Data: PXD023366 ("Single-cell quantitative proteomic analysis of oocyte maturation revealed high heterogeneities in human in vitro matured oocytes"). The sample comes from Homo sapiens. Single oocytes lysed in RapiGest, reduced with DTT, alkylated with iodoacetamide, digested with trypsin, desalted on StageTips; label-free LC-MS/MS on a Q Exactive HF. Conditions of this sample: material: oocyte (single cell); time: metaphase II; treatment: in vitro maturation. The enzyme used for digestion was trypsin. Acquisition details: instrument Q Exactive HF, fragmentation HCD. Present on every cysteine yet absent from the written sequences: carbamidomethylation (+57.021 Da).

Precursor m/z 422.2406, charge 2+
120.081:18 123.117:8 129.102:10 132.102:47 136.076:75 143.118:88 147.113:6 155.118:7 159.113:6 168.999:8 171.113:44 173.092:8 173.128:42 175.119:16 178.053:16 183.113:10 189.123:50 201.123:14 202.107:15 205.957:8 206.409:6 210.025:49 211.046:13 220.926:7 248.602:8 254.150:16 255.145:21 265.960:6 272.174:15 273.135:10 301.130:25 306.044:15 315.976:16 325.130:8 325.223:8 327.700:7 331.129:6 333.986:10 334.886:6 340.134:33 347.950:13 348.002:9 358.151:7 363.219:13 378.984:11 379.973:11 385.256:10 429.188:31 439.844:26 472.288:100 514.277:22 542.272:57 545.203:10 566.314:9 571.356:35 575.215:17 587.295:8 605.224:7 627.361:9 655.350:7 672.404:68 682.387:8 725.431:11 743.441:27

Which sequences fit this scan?
HYGALIGL (prob. 98%)

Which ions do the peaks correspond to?
m/z 132.102: y1
m/z 136.076: immonium Y
m/z 171.113: y2-H2O
m/z 189.123: y2
m/z 273.135: a2
m/z 301.130: b2
m/z 358.151: b3
m/z 429.188: b4
m/z 514.277: a5
m/z 542.272: b5
m/z 627.361: a6
m/z 655.350: b6

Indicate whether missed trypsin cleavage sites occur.
Zero missed sites.